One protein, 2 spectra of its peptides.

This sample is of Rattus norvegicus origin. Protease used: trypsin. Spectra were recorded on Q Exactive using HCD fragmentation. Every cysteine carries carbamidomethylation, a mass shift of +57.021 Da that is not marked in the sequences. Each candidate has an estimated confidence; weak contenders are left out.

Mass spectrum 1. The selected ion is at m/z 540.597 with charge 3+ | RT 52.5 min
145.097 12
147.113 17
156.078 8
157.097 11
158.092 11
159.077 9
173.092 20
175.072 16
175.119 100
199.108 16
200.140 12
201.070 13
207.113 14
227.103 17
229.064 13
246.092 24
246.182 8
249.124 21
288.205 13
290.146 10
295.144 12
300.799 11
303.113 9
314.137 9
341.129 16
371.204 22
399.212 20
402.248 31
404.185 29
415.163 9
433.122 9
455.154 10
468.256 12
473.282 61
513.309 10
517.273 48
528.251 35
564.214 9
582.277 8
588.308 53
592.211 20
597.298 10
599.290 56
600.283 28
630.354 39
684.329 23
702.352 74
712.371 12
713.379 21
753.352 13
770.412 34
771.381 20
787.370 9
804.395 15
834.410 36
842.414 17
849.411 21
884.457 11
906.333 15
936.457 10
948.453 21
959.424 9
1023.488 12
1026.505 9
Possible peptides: {"AKGNPESSFNDANLR": 0.99}
Peak annotations: {"158.092": "y1-NH3", "175.119": "y1", "200.140": "b2", "288.205": "y2", "290.146": "b6-H2O++", "314.137": "internal-PES", "371.204": "b4", "402.248": "y3", "468.256": "b5", "473.282": "y4", "588.308": "y5", "597.298": "b6", "684.329": "b7", "702.352": "y6", "753.352": "b8-H2O", "849.411": "y7", "936.457": "y8", "1023.488": "y9"}
Likely co-fragmented peptide: MNGM(ox)LLNDR, 2+, precursor 540.25. Ions: b2 246.092, b3 303.113, y3 404.185, y4 517.273, y5 630.354, y7 834.410, y8 948.453

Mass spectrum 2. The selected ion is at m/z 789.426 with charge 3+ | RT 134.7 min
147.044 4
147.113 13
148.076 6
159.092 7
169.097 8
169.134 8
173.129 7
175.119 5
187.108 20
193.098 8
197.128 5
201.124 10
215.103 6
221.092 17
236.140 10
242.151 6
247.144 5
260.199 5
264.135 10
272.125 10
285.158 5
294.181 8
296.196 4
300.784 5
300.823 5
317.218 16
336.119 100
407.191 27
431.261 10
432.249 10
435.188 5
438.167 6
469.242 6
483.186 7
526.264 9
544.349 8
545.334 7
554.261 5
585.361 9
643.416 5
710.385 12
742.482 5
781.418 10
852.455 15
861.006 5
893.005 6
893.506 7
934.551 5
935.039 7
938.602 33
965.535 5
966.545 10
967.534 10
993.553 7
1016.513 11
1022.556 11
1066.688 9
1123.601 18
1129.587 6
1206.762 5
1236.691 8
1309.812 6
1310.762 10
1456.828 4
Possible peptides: {"YGDVFSLQM(ox)GWKPVVVINGLK": 0.99}
Peak annotations: {"147.113": "y1", "159.092": "imm W", "169.134": "internal-PV-CO", "173.129": "internal-SL-CO", "187.108": "internal-DV-CO", "193.098": "a2", "197.128": "internal-PV", "201.124": "internal-SL", "215.103": "internal-DV", "221.092": "b2", "242.151": "internal-LQ", "247.144": "internal-VF", "260.199": "y2", "272.125": "internal-GDV", "285.158": "internal-ING", "296.196": "internal-PVV", "317.218": "y3", "336.119": "b3", "407.191": "a4", "431.261": "y4", "435.188": "b4", "544.349": "y5", "643.416": "y6", "742.482": "y7", "861.006": "y16-CH4SO++", "893.005": "y16++", "893.506": "y16++ isotope", "938.602": "y9", "966.545": "y17++", "1016.513": "b18-H2O++", "1066.688": "y10", "1309.812": "y12", "1456.828": "y13"}

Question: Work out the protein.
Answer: Cytochrome P450 2D3 (Cyp2d3, P12938).

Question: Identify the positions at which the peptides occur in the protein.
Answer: YGDVFSLQMGWKPVVVINGLK (68-88), AKGNPESSFNDANLR (285-299).

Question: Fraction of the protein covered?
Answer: The covered part amounts to 36 of 500 residues (7%).